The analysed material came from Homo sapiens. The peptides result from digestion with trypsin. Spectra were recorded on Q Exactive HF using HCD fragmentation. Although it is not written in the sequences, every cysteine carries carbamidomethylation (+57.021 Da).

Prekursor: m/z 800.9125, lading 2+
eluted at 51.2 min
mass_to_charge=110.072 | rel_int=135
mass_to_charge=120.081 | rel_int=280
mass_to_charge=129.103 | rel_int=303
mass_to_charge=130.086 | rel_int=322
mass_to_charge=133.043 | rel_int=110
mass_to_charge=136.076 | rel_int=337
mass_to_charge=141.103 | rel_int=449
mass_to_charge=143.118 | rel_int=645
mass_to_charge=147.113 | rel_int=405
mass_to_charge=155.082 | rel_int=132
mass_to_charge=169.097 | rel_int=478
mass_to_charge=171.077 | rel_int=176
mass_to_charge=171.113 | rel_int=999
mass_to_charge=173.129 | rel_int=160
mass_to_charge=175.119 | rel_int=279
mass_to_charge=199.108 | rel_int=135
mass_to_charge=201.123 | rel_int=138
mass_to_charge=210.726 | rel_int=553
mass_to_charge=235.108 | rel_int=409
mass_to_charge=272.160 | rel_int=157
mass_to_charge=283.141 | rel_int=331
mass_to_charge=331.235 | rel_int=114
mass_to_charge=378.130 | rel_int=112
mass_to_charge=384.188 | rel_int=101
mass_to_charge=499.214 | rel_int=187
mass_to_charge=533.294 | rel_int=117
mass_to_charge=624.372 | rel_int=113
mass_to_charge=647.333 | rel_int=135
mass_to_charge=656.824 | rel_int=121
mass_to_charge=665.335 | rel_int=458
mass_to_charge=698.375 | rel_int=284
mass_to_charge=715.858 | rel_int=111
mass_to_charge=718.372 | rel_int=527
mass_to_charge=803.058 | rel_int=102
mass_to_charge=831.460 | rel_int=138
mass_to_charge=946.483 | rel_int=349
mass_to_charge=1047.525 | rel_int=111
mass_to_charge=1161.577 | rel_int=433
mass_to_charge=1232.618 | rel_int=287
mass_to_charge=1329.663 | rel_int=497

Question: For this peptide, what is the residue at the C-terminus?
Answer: Lysine (K)

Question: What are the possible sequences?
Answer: AVTPANTDLANSDALK [high]

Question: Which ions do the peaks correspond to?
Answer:
mz,ion
171.113,b2
143.118,a2
718.372,y7
1329.663,y13
169.097,internal PA
665.335,y13 2+
141.103,internal PA-CO
1161.577,y11
147.113,y1
946.483,y9
283.141,internal PAN
130.086,y1-NH3
129.103,y1-H2O
1232.618,y12
499.214,internal PANTD
173.129,internal VT-CO
272.160,b3
831.460,y8
201.123,internal VT
199.108,internal TP
647.333,y6
656.824,y13-NH3 2+
533.294,y5
331.235,y3
715.858,y14 2+
1047.525,y10
384.188,internal TPAN

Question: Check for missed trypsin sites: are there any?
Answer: None present.

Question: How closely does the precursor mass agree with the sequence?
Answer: m/z (calc) = 800.9125; error = 0.0 ppm.